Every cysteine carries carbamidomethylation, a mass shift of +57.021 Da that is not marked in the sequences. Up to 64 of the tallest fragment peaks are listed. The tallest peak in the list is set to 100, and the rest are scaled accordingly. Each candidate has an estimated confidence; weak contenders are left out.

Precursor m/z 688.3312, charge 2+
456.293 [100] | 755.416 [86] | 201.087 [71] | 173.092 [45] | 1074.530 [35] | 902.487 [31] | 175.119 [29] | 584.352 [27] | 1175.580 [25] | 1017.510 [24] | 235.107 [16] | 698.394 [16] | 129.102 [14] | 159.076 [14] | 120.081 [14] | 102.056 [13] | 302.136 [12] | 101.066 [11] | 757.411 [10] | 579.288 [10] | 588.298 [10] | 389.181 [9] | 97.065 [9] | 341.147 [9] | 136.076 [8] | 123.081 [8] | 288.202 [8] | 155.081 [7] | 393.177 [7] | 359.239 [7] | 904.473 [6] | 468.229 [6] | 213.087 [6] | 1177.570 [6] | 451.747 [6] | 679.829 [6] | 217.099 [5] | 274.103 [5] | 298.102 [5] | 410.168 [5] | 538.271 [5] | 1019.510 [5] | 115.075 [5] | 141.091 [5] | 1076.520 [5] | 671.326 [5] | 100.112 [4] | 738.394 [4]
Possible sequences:
* AETGN[+0.9840]FGNQPALR: firm, 99%
Modified residues: deamidation on N5
Formula: C58H90N18O21
Calculated monoisotopic mass: 1374.6528 Da
Mass error: -3.6 ppm
Intensity explained: 77%
Backbone bonds with an ion: 11 of 12
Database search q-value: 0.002
Organism: Xenopus laevis
Neutral mass: 1374.648 Da
Residues the ladder does not order: A1-E2
Matched peaks: y1 175.119, y2 288.202, y3 359.239, y4 456.293, y5 584.352, y6 698.394, y7 755.416, y8 902.487, y8++ 451.747, y9 1017.510, y10 1074.530, y11 1175.580, y11++ 588.298, b2 201.087, b3 302.136, y7-NH3 738.394, y11-H2O++ 579.288, b4-H2O 341.147, a2 173.092, internal TG 159.076, internal TGN[+0.9840] 274.103, immonium E 102.056, immonium F 120.081

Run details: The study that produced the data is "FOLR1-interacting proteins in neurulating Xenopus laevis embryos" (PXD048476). Derived from Xenopus laevis. Enzyme: trypsin. Spectrometer: Q Exactive.